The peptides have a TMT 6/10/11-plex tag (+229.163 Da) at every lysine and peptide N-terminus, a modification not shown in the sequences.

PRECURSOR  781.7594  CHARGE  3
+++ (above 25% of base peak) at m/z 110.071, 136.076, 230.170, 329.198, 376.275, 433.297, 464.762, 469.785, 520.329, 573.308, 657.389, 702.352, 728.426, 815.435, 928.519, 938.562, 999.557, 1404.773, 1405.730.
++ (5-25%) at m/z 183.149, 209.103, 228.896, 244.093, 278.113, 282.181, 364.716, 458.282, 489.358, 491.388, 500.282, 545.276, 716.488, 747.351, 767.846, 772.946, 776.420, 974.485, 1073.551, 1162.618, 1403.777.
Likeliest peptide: LDDELIAYNEPIAHSGK
Confidence: 0.99
Not ruled out: none close
Modified residues: only the fixed ones
Elemental formula: C99[13C]8H169N23[15N]2O33
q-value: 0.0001
Species: Lacticaseibacillus rhamnosus
Observed mass: 2342.256 Da
Stretches of unproven order: L1-D2, N9-E10, P11-I12
Identified fragments: y1 +K 376.275 | y2 +G 433.297 | y3 +S 520.329 | y4 +H 657.389 | y4²⁺ 329.198 | y5 +A 728.426 | y5²⁺ 364.716 | y7 +PI 938.562 | y7²⁺ 469.785 | b2 +LD 458.282 | b3 +D 573.308 | b4 +E 702.352 | b5 +L 815.435 | b6 +I 928.519 | b7 +A 999.557 | b8 +Y 1162.618 | int AH 209.103 | int NE 244.093 | int YN 278.113 | int PIA 282.181 | imm(H) 110.071 | imm(Y) 136.076 | tag ion 230.170

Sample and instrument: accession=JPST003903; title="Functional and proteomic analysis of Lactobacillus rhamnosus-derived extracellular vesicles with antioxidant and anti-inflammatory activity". Material from Lacticaseibacillus rhamnosus was analysed. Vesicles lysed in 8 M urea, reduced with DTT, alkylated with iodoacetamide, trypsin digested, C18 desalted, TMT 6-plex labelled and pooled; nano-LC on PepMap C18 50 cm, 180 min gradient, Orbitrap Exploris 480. Digested with trypsin. Frag. method: HCD.